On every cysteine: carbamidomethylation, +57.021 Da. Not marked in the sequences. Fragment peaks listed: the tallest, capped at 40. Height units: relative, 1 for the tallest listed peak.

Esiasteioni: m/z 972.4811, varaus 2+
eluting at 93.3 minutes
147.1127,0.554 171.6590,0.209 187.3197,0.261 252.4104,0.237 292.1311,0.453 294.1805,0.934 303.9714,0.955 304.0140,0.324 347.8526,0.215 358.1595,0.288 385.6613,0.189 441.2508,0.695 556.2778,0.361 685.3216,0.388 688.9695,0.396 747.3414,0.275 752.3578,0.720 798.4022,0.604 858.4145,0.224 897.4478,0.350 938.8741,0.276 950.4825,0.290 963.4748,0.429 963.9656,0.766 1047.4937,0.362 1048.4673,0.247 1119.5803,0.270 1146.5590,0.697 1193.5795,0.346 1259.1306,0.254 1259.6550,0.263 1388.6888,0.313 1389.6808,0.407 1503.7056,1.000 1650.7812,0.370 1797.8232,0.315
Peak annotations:
y1: 147.1127
y2: 294.1805
y3: 441.2508
y4: 556.2778
y5: 685.3216
y6: 798.4022
b6: 747.3414
b9: 1047.4937
b10: 1146.5590
b11: 1259.6550
b12: 1388.6888
b13: 1503.7056
b13^2: 752.3578
b14: 1650.7812
b15: 1797.8232
y8-H2O: 950.4825
parent-H2O^2: 963.4748
parent-NH3^2: 963.9656
int(YQ): 292.1311
int(LED): 358.1595
b12 isotope: 1389.6808
Likeliest peptide: PRDQSYQTAVLEDFFK
Conf.: 99%
Organism: Bos taurus; Residues whose order the peaks leave open: P1-Y6, Q7-A9

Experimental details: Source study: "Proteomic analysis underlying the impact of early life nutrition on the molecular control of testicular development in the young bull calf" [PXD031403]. Organism: Bos taurus. The sample: material: testes parenchyma. Digestion protease: trypsin. Note that the data were acquired on Q Exactive with HCD fragmentation.